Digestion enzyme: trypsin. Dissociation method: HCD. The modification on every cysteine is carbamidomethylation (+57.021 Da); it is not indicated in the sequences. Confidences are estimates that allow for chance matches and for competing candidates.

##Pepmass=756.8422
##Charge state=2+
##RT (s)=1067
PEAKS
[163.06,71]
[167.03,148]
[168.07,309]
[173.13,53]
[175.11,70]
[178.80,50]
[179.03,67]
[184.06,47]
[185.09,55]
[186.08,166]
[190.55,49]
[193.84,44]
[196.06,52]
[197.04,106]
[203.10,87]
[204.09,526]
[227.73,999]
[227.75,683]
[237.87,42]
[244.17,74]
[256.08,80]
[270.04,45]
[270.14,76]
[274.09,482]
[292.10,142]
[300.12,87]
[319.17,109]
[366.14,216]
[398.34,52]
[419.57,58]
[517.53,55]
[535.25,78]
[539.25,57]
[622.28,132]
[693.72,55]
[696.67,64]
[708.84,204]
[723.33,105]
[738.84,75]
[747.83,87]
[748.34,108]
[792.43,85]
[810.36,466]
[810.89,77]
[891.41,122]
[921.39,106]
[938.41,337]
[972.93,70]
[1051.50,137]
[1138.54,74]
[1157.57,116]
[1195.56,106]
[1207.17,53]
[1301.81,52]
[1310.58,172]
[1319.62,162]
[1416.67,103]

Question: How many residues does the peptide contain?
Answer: Peptide length = 15 residues.

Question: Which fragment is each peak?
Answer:
- 319.17: y3
- 535.25: y5
- 622.28: y6
- 723.33: y7
- 810.36: y8
- 938.41: y9
- 1051.50: y10
- 1138.54: y11
- 1195.56: y12
- 1310.58: y13
- 203.10: b2
- 891.41: b9
- 921.39: y9-NH3
- 185.09: b2-H2O
- 300.12: b3-H2O
- 175.11: a2
- 747.83: precursor-H2O^2+
- 748.34: precursor-H2O^2+ iso1

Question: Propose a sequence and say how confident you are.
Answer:
1. TTDGSLQSTSSEGSR [high]

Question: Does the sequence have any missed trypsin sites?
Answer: Zero missed sites.

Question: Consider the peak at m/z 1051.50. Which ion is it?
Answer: m/z 1051.50 is due to y10, that is, the last 10 residues (LQSTSSEGSR), charge 1+.

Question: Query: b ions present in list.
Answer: b2 and b9.

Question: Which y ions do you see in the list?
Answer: y3, y5, y6, y7, y8, y9, y10, y11, y12 and y13.